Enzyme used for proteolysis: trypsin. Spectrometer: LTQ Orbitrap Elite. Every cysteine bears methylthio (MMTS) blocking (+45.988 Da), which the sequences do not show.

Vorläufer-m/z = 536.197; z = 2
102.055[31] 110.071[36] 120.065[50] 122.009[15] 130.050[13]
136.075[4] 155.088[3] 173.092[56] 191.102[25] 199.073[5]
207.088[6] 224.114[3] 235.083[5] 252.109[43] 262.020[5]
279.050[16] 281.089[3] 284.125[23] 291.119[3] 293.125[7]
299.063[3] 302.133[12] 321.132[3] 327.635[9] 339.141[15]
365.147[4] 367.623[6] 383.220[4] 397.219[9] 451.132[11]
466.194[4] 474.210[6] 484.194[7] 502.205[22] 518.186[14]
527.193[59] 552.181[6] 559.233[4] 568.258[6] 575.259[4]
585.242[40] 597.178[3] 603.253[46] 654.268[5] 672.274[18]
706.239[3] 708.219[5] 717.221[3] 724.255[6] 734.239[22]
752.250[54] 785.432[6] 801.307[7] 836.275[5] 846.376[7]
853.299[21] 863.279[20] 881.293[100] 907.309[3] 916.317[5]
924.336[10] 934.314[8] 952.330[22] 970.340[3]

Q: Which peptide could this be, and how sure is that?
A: HNSYTCEAT, 0.99

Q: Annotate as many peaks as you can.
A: 881.293 (b7) | 527.193 (parent-H2O 2+) | 173.092 (y2-H2O) | 752.250 (b6) | 120.065 (y1) | 603.253 (b5) | 252.109 (b2) | 585.242 (b5-H2O) | 110.071 (imm. H) | 102.055 (y1-H2O) | 191.102 (y2) | 502.205 (b4) | 734.239 (b6-H2O) | 952.330 (b8) | 853.299 (a7) | 863.279 (b7-H2O) | 339.141 (b3) | 302.133 (b5 2+) | 451.132 (y4-H2O) | 924.336 (a8) | 484.194 (b4-H2O) | 293.125 (b5-H2O 2+) | 724.255 (a6) | 474.210 (a4) | 367.623 (b6-H2O 2+) | 552.181 (y5-H2O) | 916.317 (y8-H2O) | 235.083 (b2-NH3) | 466.194 (internal NSYT) | 365.147 (internal NSY) | 575.259 (a5) | 136.075 (imm. Y) | 224.114 (a2) | 321.132 (b3-H2O)